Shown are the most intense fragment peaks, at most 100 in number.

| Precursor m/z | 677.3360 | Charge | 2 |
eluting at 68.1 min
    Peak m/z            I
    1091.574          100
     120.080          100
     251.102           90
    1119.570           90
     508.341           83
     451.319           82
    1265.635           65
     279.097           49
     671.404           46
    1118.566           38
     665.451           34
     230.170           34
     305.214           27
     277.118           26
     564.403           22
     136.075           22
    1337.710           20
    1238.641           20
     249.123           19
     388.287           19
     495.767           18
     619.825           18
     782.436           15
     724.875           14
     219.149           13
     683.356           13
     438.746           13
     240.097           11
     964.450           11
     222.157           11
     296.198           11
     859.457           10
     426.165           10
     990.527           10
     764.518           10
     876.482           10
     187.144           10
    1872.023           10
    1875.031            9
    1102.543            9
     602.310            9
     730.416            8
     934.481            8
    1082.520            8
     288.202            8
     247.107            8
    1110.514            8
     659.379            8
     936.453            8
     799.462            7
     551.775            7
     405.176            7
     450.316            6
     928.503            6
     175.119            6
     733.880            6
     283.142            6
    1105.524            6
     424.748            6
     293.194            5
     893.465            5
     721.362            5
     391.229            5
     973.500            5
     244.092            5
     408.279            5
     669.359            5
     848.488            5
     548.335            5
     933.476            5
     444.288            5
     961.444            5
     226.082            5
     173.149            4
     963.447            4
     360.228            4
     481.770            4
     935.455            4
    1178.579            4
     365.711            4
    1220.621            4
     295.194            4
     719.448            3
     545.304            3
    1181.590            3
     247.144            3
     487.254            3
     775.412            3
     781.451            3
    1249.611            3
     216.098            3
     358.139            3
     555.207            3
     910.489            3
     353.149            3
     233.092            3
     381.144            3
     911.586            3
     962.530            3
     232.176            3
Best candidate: DYFEQYGK[+304.2071] (prob. 0.99)
Modifications: a TMTpro tag on K8
Monoisotopic mass: 1352.6573 Da
Precursor mass error: +0.1 ppm
Bond coverage: 7 of 7
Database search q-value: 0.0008
Precursor neutral mass: 1352.657 Da
Order not shown by the fragments: none
Fragment annotation: 120.08 -> immonium F, 251.10 -> a2+, 508.34 -> y2+, 451.32 -> y1+, 279.10 -> b2+, 671.40 -> y3+, 305.21 -> intact tag, 136.08 -> immonium Y, 1238.64 -> y7+, 619.83 -> y7++, 782.44 -> y4-NH3+, 426.17 -> b3+, 799.46 -> y4+, 405.18 -> int FEQ, 928.50 -> y5+, 1220.62 -> y7-H2O+, 781.45 -> y4-H2O+, 555.21 -> b4+, 910.49 -> y5-H2O+

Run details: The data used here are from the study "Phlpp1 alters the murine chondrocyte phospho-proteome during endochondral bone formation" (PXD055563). Species sampled: Mus musculus. The proteins underwent trypsin digestion. Tandem mass spectra were obtained on Orbitrap Fusion Lumos.